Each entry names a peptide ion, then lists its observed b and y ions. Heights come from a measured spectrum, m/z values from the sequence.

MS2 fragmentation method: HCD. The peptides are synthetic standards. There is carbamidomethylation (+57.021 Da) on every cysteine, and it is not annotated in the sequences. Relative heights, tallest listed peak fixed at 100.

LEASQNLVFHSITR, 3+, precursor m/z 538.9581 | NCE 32
[175.119, 9] <y_1>
[243.134, 65] <b_2>
[276.167, 6] <y_2>
[307.174, 8] <y_5++>
[314.171, 5] <b_3>
[380.709, 9] <y_6++>
[389.251, 6] <y_3>
[430.243, 8] <y_7++>
[476.283, 33] <y_4>
[486.785, 7] <y_8++>
[543.806, 16] <y_9++>
[607.836, 11] <y_10++>
[613.342, 48] <y_5>
[643.305, 4] <b_6>
[651.352, 36] <y_11++>
[686.870, 70] <y_12++>
[751.392, 25] <y_13++>
[756.389, 2] <b_7>
[760.410, 100] <y_6>
[859.478, 68] <y_7>
[972.562, 22] <y_8>
[1086.605, 26] <y_9>
[1214.664, 2] <y_10>
[1301.696, 2] <y_11>

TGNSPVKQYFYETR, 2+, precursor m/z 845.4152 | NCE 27
[276.167, 67] <y_2>
[665.843, 100] <y_10++>
[709.359, 67] <y_11++>
[878.404, 67] <y_6>
[1006.463, 67] <y_7>
[1134.558, 67] <y_8>
[1330.679, 67] <y_10>

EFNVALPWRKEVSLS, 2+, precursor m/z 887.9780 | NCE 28
[277.118, 9] <b_2>
[391.161, 38] <b_3>
[490.230, 20] <b_4>
[551.306, 4] <y_9++>
[561.267, 31] <b_5>
[607.848, 2] <y_10++>
[643.367, 4] <y_11++>
[662.372, 2] <y_6>
[674.351, 16] <b_6>
[685.864, 13] <b_11++>
[692.901, 4] <y_12++>
[735.399, 18] <b_12++>
[749.922, 9] <y_13++>
[778.915, 7] <b_13++>
[818.473, 2] <y_7>
[823.457, 4] <y_14++>
[835.457, 11] <b_14++>
[1101.605, 100] <y_9>
[1214.689, 24] <y_10>
[1241.679, 4] <b_10>
[1285.726, 33] <y_11>
[1370.722, 2] <b_11>
[1384.795, 4] <y_12>
[1498.838, 4] <y_13>

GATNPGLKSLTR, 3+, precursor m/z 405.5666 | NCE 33
[129.066, 18] <b_2>
[175.119, 8] <y_1>
[230.114, 1] <b_3>
[276.167, 6] <y_2>
[302.692, 3] <y_5++>
[359.235, 1] <y_6++>
[387.745, 11] <y_7++>
[389.251, 6] <y_3>
[436.272, 100] <y_8++>
[476.283, 42] <y_4>
[493.293, 11] <y_9++>
[543.817, 11] <y_10++>
[604.378, 21] <y_5>
[717.462, 8] <y_6>
[774.483, 17] <y_7>
[871.536, 28] <y_8>

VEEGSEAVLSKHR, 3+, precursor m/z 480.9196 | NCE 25
[175.119, 2] <y_1>
[229.118, 26] <b_2>
[312.178, 3] <y_2>
[358.161, 2] <b_3>
[405.751, 2] <y_7++>
[470.272, 1] <y_8++>
[513.788, 2] <y_9++>
[527.305, 4] <y_4>
[542.299, 24] <y_10++>
[606.820, 100] <y_11++>
[640.389, 5] <y_5>
[671.341, 42] <y_12++>
[739.457, 2] <y_6>
[810.494, 2] <y_7>

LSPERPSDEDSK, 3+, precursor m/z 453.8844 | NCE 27
[147.113, 3] <y_1>
[201.123, 15] <b_2>
[234.145, 24] <y_2>
[349.172, 1] <y_3>
[467.217, 2] <y_8++>
[478.214, 3] <y_4>
[531.739, 5] <y_9++>
[580.265, 100] <y_10++>
[623.781, 23] <y_11++>
[777.326, 1] <y_7>

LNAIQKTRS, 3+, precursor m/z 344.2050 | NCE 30
[228.134, 10] <b_2>
[262.151, 5] <y_2>
[299.171, 21] <b_3>
[310.180, 9] <y_5++>
[363.199, 33] <y_3>
[366.722, 23] <y_6++>
[402.240, 29] <y_7++>
[459.262, 30] <y_8++>
[491.294, 55] <y_4>
[619.352, 100] <y_5>
[732.436, 27] <y_6>

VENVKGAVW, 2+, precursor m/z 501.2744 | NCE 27
[205.097, 100] <y_1>
[229.118, 57] <b_2>
[304.166, 13] <y_2>
[343.161, 23] <b_3>
[349.695, 1] <b_7++>
[399.229, 2] <b_8++>
[432.224, 1] <y_4>
[442.230, 17] <b_4>
[560.319, 23] <y_5>
[627.346, 4] <b_6>
[659.388, 14] <y_6>
[698.383, 48] <b_7>
[773.430, 89] <y_7>
[797.452, 85] <b_8>
[902.473, 30] <y_8>

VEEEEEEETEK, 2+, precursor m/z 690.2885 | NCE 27
[147.113, 6] <y_1>
[229.118, 64] <b_2>
[276.155, 5] <y_2>
[358.161, 14] <b_3>
[377.203, 11] <y_3>
[487.203, 5] <b_4>
[506.246, 12] <y_4>
[635.288, 13] <y_5>
[764.331, 18] <y_6>
[893.373, 35] <y_7>
[1022.416, 35] <y_8>
[1151.459, 100] <y_9>
[1280.501, 22] <y_10>